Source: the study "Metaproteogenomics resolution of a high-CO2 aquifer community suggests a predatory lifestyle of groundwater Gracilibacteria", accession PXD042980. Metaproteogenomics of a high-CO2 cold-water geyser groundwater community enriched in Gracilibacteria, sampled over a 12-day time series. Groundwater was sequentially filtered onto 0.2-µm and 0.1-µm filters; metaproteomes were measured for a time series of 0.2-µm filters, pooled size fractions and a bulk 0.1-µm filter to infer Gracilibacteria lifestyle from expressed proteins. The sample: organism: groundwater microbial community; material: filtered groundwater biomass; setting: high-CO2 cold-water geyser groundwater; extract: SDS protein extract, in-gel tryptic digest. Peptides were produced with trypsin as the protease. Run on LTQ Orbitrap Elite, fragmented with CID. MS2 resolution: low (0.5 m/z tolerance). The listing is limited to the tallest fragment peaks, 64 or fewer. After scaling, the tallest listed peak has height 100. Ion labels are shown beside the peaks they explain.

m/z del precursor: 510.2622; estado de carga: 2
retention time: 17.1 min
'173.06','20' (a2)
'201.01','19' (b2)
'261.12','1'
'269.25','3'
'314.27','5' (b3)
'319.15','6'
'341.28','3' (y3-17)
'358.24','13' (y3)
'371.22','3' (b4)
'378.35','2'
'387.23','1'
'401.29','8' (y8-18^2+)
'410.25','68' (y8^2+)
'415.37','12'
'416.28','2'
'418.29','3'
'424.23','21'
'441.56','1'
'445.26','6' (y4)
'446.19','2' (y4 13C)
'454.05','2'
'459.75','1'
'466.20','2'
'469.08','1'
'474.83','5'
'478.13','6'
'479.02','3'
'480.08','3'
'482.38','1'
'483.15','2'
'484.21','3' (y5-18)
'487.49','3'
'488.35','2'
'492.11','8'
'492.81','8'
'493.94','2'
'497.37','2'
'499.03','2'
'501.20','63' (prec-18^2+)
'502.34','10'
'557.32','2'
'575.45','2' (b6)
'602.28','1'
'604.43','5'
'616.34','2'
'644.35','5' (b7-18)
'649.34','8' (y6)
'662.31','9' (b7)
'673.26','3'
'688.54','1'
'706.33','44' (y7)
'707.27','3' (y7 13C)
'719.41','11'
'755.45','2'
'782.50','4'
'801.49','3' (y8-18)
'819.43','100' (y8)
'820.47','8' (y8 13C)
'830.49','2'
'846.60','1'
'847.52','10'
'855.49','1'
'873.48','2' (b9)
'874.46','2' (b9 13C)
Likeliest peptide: TVIGM(ox)GSPNK
P(correct): 99%
Runners-up: none close
Mods: oxidation on M5
Calculated mass: 1018.5117 Da
Error: -1.8 ppm
Explained intensity: 71%
Backbone bonds with an ion: 6 of 9
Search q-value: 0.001